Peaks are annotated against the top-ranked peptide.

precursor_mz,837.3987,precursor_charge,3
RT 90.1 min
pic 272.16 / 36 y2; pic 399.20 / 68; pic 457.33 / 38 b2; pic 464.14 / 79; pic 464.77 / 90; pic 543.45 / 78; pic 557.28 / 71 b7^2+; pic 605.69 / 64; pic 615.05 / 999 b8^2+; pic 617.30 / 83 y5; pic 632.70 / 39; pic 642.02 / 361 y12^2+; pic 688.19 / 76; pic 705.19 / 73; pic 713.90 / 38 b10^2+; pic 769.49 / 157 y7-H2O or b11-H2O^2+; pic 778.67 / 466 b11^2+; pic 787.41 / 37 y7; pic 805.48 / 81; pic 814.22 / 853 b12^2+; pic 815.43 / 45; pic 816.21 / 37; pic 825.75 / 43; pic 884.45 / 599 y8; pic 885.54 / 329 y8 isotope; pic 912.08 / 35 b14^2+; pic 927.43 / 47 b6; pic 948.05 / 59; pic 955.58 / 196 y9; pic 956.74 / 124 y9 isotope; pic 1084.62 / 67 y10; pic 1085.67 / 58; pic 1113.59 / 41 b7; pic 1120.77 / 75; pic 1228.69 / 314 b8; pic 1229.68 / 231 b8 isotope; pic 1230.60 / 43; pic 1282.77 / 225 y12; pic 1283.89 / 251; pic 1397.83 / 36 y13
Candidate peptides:
1. [TMT6plex]-VQHSMDWDPTEAPVASEEPR (99%)
Error: -0.1 ppm
Intensity explained: 81%
Bond coverage: 11 of 19
Protein match: Narbonolide/10-deoxymethynolide synthase PikA1 (PAPYR_8948, A0ABQ8U9J5)
Protein positions: 7643-7662
Organism: Paratrimastix pyriformis
Measured neutral mass: 2509.174 Da
Peptide ends: one end was not made by the enzyme
Order taken from the database: V1-Q2, H3-D6, P9-T10, S16-E18, P19-R20

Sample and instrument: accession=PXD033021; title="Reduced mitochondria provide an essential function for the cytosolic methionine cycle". Species: Paratrimastix pyriformis. Recorded for this sample: material: cells; tmt channels: differential centrifugation subcellular fractions (LOPIT). Digestion enzyme: trypsin. The mass spectrometer used was Orbitrap Fusion, with CID as the fragmentation method. Fragment tolerance: 0.5 m/z.